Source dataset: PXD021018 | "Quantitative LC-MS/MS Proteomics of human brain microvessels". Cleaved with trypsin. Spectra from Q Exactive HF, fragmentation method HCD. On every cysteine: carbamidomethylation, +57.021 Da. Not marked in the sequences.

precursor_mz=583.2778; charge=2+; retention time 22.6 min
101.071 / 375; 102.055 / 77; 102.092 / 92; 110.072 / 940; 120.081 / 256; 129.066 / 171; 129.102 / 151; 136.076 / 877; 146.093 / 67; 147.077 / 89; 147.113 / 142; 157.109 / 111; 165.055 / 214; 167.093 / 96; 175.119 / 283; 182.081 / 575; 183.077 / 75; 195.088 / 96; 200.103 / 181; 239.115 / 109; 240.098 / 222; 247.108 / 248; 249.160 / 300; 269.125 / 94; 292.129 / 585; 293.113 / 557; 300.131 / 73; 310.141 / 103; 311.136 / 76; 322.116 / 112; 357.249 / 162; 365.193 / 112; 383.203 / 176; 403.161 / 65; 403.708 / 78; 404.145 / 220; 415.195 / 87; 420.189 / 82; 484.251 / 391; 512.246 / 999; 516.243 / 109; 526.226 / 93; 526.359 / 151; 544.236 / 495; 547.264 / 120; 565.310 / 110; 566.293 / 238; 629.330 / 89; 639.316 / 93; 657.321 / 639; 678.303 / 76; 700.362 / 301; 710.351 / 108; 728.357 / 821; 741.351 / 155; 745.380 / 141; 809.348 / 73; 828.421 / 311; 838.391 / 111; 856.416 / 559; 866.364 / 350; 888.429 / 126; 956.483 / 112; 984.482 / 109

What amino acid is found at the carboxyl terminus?
Tyrosine, symbol Y.

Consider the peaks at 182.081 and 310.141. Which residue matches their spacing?
Observed difference: 128.060. Matching residue: glutamine (Q). Residue mass: 128.059.

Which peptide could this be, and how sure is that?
{"EREELAQQY": 0.99}

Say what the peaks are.
182.081 y1; 310.141 y2; 415.195 b3; 544.236 b4; 657.321 b5; 728.357 b6; 856.416 b7; 984.482 b8; 292.129 y2-H2O; 293.113 y2-NH3; 420.189 y3-H2O; 269.125 b2-NH3; 526.226 b4-H2O; 639.316 b5-H2O; 710.351 b6-H2O; 102.055 a1; 516.243 a4; 629.330 a5; 700.362 a6; 828.421 a7; 956.483 a8; 101.071 Q immonium; 136.076 Y immonium